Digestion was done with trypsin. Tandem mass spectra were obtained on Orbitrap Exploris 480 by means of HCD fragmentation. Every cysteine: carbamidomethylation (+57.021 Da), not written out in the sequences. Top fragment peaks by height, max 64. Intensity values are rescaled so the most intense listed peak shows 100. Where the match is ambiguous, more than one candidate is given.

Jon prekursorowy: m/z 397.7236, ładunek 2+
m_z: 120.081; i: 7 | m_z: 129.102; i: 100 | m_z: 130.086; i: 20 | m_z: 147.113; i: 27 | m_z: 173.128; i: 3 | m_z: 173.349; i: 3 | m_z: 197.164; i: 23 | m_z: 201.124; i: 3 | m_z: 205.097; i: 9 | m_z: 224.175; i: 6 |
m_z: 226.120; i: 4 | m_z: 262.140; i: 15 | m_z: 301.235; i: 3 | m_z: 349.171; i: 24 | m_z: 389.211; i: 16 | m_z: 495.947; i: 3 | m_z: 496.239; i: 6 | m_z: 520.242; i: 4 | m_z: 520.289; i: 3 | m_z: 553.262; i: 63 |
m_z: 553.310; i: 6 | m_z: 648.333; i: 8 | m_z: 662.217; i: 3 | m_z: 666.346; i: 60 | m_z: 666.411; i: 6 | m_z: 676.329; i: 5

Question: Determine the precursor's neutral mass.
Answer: 793.433 Da, where the mass equals 2 times (m/z − 1.00728).

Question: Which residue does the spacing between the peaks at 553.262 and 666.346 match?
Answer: Difference 113.084, in line with leucine or isoleucine (L/I) (residue mass 113.084).

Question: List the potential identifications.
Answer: KIGFSDK
P(correct): 0.99

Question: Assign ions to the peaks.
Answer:
- 120.081: F immonium
- 129.102: y1-H2O
- 130.086: y1-NH3
- 147.113: y1
- 205.097: internal-GF
- 224.175: b2-H2O
- 262.140: y2
- 349.171: y3
- 389.211: p-NH3 2+
- 496.239: y4
- 553.262: y5
- 648.333: b6
- 666.346: y6

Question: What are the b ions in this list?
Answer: b6.